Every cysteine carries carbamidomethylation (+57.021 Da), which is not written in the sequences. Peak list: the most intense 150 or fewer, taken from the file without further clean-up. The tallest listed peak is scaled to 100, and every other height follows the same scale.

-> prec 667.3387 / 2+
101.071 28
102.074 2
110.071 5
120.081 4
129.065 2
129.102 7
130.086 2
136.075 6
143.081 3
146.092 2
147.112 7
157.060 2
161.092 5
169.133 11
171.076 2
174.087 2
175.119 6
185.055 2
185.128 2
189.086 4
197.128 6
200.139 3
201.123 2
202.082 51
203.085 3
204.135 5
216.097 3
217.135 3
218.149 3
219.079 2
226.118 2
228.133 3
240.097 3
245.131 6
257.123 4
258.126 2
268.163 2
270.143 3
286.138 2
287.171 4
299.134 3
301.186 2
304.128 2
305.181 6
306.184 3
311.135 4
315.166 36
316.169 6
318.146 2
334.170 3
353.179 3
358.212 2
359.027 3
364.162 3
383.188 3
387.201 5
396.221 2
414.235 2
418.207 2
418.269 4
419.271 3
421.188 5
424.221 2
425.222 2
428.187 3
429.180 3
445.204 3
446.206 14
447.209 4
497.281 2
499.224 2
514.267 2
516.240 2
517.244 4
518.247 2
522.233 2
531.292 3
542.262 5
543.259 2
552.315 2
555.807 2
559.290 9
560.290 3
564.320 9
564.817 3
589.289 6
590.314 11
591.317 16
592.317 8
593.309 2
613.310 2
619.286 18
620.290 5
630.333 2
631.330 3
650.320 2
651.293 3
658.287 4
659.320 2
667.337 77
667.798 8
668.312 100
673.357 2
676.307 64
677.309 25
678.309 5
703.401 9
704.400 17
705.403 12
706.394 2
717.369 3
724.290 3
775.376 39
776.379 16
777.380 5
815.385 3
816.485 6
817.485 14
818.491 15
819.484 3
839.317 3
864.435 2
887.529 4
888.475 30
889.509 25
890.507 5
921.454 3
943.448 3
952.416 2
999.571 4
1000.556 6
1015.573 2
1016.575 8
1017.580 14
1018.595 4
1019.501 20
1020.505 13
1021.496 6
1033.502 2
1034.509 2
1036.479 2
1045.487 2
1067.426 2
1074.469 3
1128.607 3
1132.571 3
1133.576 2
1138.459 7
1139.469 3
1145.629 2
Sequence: SNIMLVGPTGCGK
ID confidence: highly likely, 90%
Modifications: only the fixed ones
Chemical formula: C55H96N16O18S2
Cleavages seen: 11 of 12
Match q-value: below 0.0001
Residues the ladder does not order: S1-N2
Explained peaks: 129.102 y1-H2O, 130.086 y1-NH3, 147.112 y1, 174.087 a2, 185.055 b2-NH3, 200.139 int. NI-CO, 202.082 b2, 203.085 b2 isotope, 204.135 y2, 217.135 int. IM-CO, 228.133 int. NI, 245.131 int. IM, 287.171 a3, 315.166 b3, 316.169 b3 isotope, 358.212 int. IML, 364.162 y3, 421.188 y4, 429.180 b4-NH3, 446.206 b4, 447.209 b4 isotope, 522.233 y5, 531.292 a5, 542.262 b5-NH3, 559.290 b5, 560.290 b5 isotope, 619.286 y6, 620.290 y6 isotope, 667.337 precursor 2+, 676.307 y7, 677.309 y7 isotope, 678.309 y7 2nd isotope, 775.376 y8, 776.379 y8 isotope, 777.380 y8 2nd isotope, 1019.501 y10, 1020.505 y10 isotope
Likely interfering peptide: TSQQALLGDISAK (2+), giving 189.086 b2, 218.149 y2, 305.181 y3, 445.204 b4, 516.240 b5, 590.314 y6, 703.401 y7, 816.485 y8, 1015.573 y10

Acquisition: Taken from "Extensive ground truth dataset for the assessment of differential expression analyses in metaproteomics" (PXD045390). The digesting enzyme was trypsin. Instrument used: Orbitrap Exploris 480. Fragmentation used: HCD.